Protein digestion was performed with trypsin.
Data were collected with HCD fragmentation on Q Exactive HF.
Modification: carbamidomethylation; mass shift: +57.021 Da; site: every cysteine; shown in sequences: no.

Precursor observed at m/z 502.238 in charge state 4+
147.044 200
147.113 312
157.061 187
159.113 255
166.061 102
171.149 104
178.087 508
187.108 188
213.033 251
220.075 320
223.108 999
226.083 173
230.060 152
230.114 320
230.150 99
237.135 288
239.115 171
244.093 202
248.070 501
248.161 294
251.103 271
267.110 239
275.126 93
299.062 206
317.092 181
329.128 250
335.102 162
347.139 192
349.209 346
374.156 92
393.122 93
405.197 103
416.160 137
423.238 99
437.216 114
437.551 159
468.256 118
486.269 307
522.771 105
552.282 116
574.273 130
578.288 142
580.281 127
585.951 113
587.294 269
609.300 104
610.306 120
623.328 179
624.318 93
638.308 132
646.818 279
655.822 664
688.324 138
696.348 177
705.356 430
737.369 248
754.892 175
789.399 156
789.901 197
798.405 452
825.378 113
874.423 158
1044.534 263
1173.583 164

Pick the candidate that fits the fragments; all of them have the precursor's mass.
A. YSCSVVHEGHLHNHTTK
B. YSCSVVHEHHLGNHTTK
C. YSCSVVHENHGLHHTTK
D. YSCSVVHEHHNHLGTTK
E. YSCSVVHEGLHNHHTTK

Option E. b and y ions that find a matching peak: 16 for A, 15 for B, 16 for C, 14 for D and 18 for E.

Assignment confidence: 0.99
Marked peaks: y1 (147.113), y2 (248.161), y3 (349.209), y4 (486.269), y5 (623.328), y6 (737.369), y7 (874.423), y9 (1044.534), y9^2+ (522.771), y10 (1173.583), y10^2+ (587.294), y11^2+ (655.822), y11^3+ (437.551), y12^2+ (705.356), y13^2+ (754.892), y14^2+ (798.405), y15^3+ (585.951), b2 (251.103), y2-H2O (230.150), y4-H2O (468.256), y10-H2O^2+ (578.288), y11-H2O^2+ (646.818), y12-H2O^2+ (696.348), y14-H2O^2+ (789.399), y14-NH3^2+ (789.901), b3-H2O (393.122), a2 (223.108), internal SV-CO (159.113), internal SV (187.108), internal SC-CO (220.075), internal SC-H2O (230.060), internal VH (237.135), internal HT (239.115), internal SC (248.070), internal HE (267.110), internal HH (275.126), internal SCS-H2O (317.092), internal CSV-H2O (329.128), internal SCS (335.102), internal CSV (347.139), internal SVVH (423.238), internal HEGL (437.216)